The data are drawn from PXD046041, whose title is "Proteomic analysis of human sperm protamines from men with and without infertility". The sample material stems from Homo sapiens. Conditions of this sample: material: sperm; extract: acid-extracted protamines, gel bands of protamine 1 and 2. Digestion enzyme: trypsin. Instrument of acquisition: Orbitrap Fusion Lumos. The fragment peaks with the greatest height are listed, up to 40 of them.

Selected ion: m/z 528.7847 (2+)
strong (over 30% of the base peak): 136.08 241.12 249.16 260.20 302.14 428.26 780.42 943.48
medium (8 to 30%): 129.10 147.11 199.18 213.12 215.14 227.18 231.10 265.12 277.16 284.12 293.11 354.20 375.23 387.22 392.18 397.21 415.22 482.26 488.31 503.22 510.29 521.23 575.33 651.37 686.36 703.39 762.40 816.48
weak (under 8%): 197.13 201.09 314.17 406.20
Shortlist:
1. LYEYLDIK	99%
PTMs: none | Calculated monoisotopic mass: 1055.5539 Da | Precursor mass error: +0.9 ppm | Matched intensity: 53% | Bond coverage: 7 of 7 | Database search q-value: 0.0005 | Protein: Sperm equatorial segment protein 1 (SPESP1, Q6UW49) | Residues: 310-317 | Residues whose order the peaks leave open: none
Ion assignments: 129.10: y_1-H2O; 136.08: Imm-Y; 147.11: y_1; 249.16: a_2; 260.20: y_2; 265.12: internal-YE-CO; 277.16: b_2; 293.11: internal-YE; 375.23: y_3; 392.18: internal-YLD; 406.20: b_3; 488.31: y_4; 521.23: internal-EYLD; 651.37: y_5; 762.40: y_6-H2O; 780.42: y_6; 943.48: y_7